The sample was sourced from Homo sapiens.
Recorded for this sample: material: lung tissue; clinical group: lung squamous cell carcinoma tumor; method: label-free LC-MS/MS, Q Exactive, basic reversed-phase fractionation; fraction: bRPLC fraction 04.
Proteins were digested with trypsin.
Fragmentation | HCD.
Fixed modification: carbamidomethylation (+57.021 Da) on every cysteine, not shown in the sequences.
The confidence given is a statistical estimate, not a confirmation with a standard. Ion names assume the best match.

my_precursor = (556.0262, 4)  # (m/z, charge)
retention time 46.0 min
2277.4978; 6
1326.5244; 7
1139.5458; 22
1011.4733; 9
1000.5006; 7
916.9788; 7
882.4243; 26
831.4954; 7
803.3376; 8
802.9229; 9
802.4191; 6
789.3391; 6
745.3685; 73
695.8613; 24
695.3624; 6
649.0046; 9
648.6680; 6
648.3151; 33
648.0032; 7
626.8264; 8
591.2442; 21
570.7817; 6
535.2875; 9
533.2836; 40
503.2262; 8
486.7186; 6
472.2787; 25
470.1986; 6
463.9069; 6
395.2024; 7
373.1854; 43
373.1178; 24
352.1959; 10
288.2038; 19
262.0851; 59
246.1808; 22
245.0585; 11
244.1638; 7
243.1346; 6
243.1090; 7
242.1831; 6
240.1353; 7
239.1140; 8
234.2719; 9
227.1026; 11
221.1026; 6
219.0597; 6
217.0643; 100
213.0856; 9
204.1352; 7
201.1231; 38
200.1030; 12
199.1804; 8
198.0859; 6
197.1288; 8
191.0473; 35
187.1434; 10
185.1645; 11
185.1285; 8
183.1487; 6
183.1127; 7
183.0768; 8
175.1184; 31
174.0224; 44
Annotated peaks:
- 175.1184: y1 +R
- 533.2836: y4 +AWT
- 648.3151: y5 +D
- 745.3685: y6 +P
- 373.1854: y6(2+)
- 882.4243: y7 +H
- 1011.4733: y8 +E
- 1139.5458: y9 +K
- 626.8264: y10(2+) +L
- 695.3624: y11(2+) +H
- 463.9069: y11(3+)
- 802.4191: y13(2+) +LT
- 535.2875: y13(3+)
- 191.0473: b1 +[+43.0058]-M[+15.9949]
- 262.0851: b2 +A
- 198.0859: b2-64
- 373.1178: b3-17
- 200.1030: internal AQ
- 213.0856: internal PD
- 221.1026: internal TH-18
- 239.1140: internal TH
- 352.1959: internal LTH
- 395.2024: internal KEH
- 802.9229: y13(2+) M+1
Candidates:
#1 [+43.0058]-M[+15.9949]AQEVLTHLKEHPDAWTR | secure, 99%
Chemical formula: C96H149N29O30S | Calculated mass: 2220.0746 Da | Precursor error: +0.5 ppm | Intensity explained: 49% | Backbone bonds with an ion: 12 of 17 | Protein match: Exportin-1 (XPO1, O14980) | Protein's organism: Homo sapiens